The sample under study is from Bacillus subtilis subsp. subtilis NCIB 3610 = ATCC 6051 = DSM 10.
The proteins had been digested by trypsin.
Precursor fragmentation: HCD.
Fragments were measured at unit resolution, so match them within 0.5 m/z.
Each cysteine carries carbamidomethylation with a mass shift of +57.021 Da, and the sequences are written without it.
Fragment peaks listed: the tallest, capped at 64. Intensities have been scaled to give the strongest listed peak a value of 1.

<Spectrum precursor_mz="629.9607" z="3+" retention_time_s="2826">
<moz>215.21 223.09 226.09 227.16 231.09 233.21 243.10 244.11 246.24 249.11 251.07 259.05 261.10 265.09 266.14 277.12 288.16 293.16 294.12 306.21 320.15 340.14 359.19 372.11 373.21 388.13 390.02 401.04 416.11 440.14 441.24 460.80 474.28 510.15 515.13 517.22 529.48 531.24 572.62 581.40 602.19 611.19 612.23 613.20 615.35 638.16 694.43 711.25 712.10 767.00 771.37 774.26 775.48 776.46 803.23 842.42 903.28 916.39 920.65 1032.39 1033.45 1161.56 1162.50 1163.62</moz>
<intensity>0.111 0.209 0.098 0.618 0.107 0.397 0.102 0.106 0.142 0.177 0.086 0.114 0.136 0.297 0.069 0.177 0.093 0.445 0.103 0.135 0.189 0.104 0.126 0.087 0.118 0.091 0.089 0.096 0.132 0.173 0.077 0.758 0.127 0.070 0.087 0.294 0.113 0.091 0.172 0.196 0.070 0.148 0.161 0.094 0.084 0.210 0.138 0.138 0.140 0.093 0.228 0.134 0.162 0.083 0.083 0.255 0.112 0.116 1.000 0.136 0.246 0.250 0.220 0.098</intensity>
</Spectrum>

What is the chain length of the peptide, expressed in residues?
Peptide length = 15 residues.

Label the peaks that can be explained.
246.24 y2 +VK; 359.19 y3 +I; 474.28 y4 +D; 611.19 y5 +H; 306.21 y5(2+); 774.26 y6 +Y; 903.28 y7 +E; 1032.39 y8 +E; 1161.56 y9 +E; 581.40 y9(2+); 638.16 y10(2+) +I; 711.25 y11(2+) +F; 320.15 b3-H2O; 388.13 y9(3+) or y6(2+); 1162.50 y9 13C

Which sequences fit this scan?
1. SSYEFIEEEYHDIVK [99%]